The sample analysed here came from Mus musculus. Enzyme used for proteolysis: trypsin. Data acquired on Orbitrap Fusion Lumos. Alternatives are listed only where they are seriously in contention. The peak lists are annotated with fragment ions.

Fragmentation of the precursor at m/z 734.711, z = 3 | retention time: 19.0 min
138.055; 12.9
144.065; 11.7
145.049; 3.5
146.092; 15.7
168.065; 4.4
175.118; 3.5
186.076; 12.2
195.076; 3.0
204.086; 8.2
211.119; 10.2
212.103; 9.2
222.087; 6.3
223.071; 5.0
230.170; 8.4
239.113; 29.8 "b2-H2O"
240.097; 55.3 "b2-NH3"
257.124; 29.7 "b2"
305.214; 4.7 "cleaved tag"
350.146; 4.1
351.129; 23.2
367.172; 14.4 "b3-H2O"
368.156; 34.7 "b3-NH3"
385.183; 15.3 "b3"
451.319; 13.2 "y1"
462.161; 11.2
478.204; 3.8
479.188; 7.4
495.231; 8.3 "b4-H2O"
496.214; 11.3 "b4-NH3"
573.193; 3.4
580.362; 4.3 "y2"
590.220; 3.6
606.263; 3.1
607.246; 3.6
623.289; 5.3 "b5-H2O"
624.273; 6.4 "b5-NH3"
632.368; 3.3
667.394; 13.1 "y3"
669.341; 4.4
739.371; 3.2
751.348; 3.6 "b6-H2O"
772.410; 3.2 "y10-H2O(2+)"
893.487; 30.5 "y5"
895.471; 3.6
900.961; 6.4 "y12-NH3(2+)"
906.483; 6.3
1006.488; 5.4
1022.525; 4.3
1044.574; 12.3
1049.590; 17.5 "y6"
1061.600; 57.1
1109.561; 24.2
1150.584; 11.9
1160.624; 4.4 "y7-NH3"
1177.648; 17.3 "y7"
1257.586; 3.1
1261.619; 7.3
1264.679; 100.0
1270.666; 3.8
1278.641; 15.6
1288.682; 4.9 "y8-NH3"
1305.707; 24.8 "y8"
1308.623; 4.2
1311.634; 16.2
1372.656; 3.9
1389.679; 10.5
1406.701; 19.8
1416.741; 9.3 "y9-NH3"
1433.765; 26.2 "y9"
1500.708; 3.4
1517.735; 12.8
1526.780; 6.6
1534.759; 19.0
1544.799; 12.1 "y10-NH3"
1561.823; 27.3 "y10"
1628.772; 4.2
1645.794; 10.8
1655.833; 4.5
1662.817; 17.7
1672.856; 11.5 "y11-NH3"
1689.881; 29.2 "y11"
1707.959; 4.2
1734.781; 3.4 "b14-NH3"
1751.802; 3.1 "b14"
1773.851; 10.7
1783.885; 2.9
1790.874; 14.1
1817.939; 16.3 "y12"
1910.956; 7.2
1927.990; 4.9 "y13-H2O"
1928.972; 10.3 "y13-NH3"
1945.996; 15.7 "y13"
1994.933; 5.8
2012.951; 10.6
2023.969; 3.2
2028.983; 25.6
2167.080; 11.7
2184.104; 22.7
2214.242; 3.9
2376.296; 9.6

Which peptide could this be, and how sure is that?
QQQQQQQQQRPESEK(tmtpro) (99%)

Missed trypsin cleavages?
No.

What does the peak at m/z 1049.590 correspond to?
The signal at m/z 1049.590 corresponds to y6, namely the last 6 residues (RPESEK), charge 1+.

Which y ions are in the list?
y1, y2, y3, y5, y6, y7, y8, y9, y10, y11, y12 and y13.

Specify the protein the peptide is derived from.
ATP-dependent RNA helicase DHX29 (Dhx29, Q6PGC1), residues 499 to 513.